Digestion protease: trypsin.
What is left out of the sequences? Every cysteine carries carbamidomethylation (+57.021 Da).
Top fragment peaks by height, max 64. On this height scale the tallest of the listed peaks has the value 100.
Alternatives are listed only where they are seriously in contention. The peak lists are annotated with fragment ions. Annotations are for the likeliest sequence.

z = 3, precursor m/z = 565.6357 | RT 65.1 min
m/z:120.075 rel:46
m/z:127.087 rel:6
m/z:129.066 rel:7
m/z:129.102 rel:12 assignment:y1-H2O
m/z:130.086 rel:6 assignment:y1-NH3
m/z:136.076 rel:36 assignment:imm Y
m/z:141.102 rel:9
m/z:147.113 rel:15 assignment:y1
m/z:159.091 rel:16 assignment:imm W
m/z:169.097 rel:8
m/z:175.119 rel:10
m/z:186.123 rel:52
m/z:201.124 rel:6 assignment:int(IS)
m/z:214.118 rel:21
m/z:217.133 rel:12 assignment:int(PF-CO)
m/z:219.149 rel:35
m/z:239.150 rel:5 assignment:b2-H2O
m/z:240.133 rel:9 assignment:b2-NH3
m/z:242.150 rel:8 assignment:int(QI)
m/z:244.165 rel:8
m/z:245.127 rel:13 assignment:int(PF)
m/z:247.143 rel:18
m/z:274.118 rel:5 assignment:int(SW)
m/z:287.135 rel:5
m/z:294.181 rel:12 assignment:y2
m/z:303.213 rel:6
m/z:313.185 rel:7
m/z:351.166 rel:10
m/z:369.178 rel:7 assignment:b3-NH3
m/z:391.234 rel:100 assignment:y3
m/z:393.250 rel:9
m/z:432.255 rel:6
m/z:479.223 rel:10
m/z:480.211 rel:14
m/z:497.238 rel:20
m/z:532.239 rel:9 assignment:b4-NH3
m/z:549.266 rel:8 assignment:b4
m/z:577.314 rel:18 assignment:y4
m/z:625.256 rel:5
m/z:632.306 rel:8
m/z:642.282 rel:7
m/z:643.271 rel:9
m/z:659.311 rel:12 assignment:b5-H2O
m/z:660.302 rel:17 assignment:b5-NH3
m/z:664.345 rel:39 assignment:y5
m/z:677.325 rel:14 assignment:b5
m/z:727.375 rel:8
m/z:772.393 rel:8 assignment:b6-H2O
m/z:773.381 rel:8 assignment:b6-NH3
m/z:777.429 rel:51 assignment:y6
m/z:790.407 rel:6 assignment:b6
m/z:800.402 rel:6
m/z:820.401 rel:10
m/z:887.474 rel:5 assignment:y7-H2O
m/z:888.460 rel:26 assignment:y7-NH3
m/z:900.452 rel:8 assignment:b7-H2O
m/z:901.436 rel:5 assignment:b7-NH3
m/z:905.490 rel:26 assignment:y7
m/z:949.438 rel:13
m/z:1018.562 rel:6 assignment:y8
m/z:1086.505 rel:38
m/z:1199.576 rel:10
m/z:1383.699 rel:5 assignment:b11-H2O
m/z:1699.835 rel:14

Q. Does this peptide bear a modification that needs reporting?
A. The answer is no.

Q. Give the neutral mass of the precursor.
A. The neutral mass is 1693.885 Da, from (m/z − 1.00728) × 3.

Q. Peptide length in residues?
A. Peptide length = 13 residues.

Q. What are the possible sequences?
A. QKEYQIQISWPFK, 0.99

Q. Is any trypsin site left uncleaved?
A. Number missed: 1, directly after K2.

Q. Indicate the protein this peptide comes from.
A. Uncharacterized protein (SMACR_00552, A0A8S8ZX60), residues 34 to 46.

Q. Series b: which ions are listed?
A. b4, b5 and b6.

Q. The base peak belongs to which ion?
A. m/z 391.234 represents y3, namely the last 3 residues (PFK), charge 1+.